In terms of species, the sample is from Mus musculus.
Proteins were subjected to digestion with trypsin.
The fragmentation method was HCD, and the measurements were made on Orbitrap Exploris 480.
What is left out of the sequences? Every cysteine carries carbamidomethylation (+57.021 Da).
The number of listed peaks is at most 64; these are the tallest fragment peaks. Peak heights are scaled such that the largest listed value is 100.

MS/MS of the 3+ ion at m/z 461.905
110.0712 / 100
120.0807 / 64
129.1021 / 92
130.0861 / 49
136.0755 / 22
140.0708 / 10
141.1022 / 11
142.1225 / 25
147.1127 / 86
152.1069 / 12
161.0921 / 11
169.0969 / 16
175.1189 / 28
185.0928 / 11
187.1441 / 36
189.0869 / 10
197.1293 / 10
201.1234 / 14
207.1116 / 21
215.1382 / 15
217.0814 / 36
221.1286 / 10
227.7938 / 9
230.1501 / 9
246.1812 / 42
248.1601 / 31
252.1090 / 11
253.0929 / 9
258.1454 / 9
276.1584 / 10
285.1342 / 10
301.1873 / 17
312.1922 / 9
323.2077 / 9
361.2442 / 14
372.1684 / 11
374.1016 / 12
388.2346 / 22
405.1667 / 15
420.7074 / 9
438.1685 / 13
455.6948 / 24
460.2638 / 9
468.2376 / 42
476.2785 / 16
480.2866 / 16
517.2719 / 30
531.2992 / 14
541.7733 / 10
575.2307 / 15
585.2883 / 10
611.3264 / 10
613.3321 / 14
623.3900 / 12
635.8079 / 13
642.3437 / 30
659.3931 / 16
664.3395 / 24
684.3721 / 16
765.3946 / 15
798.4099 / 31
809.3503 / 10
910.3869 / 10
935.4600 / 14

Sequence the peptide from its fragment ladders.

The neutral mass calculated from the precursor m/z 461.905 and charge 3+ is 1382.693 Da.

y series (read from the C-terminus; start 19.018, water plus a proton):
y1 147.1127: +128.0949 = K
y2 248.1601: +101.0474 = T
y3 361.2442: +113.0841 = L/I
y4 476.2785: +115.0343 = D
y5 613.3321: +137.0536 = H
y6 684.3721: +71.0400 = A
y7 798.4099: +114.0378 = N
y8 935.4600: +137.0501 = H
Taking the last y ion from MH+ leaves 448.24 = a gap, left open

These singly charged ions give only part of the sequence: {448.24}HNAHDLTK. I and L are not distinguished.

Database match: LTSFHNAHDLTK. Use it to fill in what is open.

- LTSF: calculated 448.232, observed 448.24
The whole peptide comes to 1382.694 Da, against 1382.693 measured.

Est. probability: 99%
Peak identities: 110.07 H immonium | 120.08 F immonium | 129.10 y1-18 | 130.09 y1-17 | 147.11 y1 | 161.09 internal TS-28 | 187.14 a2 | 189.09 internal TS | 197.13 b2-18 | 215.14 b2 | 230.15 y2-18 | 248.16 y2 | 252.11 internal HN | 253.09 internal HD | 285.13 internal FH | 361.24 y3 | 372.17 internal SFH | 468.24 y8(2+) | 476.28 y4 | 541.77 y9(2+) | 585.29 y10(2+) | 613.33 y5 | 635.81 y11(2+) | 684.37 y6 | 798.41 y7 | 935.46 y8